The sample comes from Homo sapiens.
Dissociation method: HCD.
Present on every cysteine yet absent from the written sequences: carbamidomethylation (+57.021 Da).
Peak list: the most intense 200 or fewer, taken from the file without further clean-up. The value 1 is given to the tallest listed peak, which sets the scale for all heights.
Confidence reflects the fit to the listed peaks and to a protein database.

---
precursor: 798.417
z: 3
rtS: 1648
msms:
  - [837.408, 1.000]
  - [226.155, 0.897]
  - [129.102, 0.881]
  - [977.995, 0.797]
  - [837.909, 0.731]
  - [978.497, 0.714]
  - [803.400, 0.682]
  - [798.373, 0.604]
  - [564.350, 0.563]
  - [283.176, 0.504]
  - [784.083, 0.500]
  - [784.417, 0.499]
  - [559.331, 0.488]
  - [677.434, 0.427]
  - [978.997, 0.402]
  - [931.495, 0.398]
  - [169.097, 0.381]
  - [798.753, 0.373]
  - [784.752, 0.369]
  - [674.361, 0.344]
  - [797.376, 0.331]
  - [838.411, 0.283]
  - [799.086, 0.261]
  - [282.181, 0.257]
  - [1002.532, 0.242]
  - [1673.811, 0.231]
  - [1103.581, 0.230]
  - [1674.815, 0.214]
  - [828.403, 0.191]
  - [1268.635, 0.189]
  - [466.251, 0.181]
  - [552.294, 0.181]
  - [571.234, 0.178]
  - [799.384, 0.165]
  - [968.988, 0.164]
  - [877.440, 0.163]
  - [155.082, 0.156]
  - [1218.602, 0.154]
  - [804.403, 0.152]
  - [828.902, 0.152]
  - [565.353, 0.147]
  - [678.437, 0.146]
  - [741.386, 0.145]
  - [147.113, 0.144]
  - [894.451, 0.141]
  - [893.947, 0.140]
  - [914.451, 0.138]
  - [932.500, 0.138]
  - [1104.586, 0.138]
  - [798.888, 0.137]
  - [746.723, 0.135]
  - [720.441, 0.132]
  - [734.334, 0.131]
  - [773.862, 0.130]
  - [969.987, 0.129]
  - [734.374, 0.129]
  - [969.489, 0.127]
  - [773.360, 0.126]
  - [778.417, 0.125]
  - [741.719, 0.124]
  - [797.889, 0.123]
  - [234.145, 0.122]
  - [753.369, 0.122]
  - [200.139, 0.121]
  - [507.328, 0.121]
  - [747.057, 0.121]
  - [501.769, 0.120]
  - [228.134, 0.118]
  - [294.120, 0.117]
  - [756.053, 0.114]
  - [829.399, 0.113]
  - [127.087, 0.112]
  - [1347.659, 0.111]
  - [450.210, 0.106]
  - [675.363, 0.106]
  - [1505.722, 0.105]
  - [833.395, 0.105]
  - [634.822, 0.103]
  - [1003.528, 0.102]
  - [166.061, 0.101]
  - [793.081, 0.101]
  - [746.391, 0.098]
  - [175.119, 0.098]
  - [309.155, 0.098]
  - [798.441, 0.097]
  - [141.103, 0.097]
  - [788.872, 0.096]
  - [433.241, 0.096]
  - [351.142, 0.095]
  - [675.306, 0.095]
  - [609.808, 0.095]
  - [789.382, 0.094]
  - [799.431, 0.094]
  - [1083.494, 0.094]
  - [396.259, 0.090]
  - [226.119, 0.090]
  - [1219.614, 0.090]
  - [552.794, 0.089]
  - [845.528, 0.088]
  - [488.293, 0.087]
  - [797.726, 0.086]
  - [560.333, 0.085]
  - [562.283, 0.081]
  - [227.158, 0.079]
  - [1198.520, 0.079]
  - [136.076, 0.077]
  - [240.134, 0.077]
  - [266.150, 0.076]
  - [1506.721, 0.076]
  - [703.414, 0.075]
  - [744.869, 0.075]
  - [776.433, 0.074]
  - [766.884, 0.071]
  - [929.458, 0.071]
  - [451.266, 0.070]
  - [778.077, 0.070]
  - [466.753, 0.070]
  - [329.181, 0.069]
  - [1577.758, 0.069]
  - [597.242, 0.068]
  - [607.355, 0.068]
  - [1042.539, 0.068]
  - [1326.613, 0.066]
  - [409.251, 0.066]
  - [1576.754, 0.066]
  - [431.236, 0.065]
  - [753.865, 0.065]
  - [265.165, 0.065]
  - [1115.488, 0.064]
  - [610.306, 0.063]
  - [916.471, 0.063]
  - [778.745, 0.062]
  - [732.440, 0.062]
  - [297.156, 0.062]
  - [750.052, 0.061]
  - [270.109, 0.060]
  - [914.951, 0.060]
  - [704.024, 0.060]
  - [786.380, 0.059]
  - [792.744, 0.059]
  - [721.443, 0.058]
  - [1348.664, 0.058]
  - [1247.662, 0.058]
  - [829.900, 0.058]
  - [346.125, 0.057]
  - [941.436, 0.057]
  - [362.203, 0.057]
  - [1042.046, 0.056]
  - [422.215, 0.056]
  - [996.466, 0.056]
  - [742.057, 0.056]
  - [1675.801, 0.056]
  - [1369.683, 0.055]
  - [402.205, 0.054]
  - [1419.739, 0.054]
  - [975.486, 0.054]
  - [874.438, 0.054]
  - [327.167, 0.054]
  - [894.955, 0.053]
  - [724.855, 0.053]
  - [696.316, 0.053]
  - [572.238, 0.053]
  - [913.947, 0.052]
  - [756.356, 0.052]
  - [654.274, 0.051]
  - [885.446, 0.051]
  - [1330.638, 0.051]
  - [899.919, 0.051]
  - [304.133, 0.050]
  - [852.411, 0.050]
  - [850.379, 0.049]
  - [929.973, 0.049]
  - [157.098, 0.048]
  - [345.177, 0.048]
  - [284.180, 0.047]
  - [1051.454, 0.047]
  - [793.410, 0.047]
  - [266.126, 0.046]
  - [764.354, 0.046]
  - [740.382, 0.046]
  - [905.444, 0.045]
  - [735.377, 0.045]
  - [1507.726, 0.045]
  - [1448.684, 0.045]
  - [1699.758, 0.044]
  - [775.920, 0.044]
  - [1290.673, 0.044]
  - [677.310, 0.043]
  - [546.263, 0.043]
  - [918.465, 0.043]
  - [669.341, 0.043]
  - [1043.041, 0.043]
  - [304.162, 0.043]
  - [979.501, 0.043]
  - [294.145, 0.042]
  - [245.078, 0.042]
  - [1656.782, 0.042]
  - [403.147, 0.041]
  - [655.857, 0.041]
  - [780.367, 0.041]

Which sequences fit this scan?
(+43.01)-LGPKPALPAGTEDTAKEDAANRK
Match confidence: confident, 99%

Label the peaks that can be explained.
147.11: y1 +K, 488.29: y4 +ANR, 559.33: y5 +A, 674.36: y6 +D, 803.40: y7 +E, 402.21: y7^2, 931.50: y8 +K, 466.25: y8^2, 1002.53: y9 +A, 501.77: y9^2, 1103.58: y10 +T, 552.29: y10^2, 1218.60: y11 +D, 609.81: y11^2, 1347.66: y12 +E, 1448.68: y13 +T, 724.86: y13^2, 1505.72: y14 +G, 753.37: y14^2, 1576.75: y15 +A, 1673.81: y16 +P, 837.41: y16^2, 893.95: y17^2 +L, 978.00: y19^2 +PA, 1042.05: y20^2 +K, 746.39: y22^3 +GP, 157.10: b1 +(+43.01)-L, 607.36: b6, 720.44: b7 +L, 409.25: b8^2 +P, 1290.67: b13, 786.38: y7-NH3, 780.37: y15-NH3^2, 1656.78: y16-NH3, 828.40: y16-H2O^2, 968.99: y19-H2O^2, 703.41: b7-NH3, 129.10: a1, 283.18: a3, 792.74: precursor-NH3^3, 127.09: GP-CO internal, 141.10: PA-CO internal, 155.08: GP internal, 169.10: PA internal, 200.14: AK internal, 226.12: PAG internal, 226.16: PK internal, 245.08: ED internal, 282.18: PAL internal, 327.17: PAGT internal, 329.18: AKE internal, 346.13: TED internal, 403.15: GTED internal, 507.33: PKPAL internal, 571.23: PAGTED internal, 227.16: PK internal 13C, 284.18: a3 13C, 466.75: y8^2 13C, 552.79: y10^2 13C, 560.33: y5 13C, 572.24: PAGTED internal 13C, 610.31: y11^2 13C, 675.36: y6 13C, 721.44: b7 13C, 746.72: y22^3 13C, 747.06: y22^3 13C2, 753.87: y14^2 13C, 793.08: precursor-NH3^3 13C, 793.41: precursor-NH3^3 13C2, 804.40: y7 13C, 828.90: y16-H2O^2 13C, 829.40: y16-H2O^2 13C2, 829.90: y16-H2O^2 13C3, 837.91: y16^2 13C, 838.41: y16^2 13C2, 894.45: y17^2 13C, 894.96: y17^2 13C2, 932.50: y8 13C, 969.49: y19-H2O^2 13C, 969.99: y19-H2O^2 13C2, 978.50: y19^2 13C, 979.00: y19^2 13C2, 979.50: y19^2 13C3, 1003.53: y9 13C, 1104.59: y10 13C, 1219.61: y11 13C, 1348.66: y12 13C, 1506.72: y14 13C, 1507.73: y14 13C2, 1577.76: y15 13C, 1674.82: y16 13C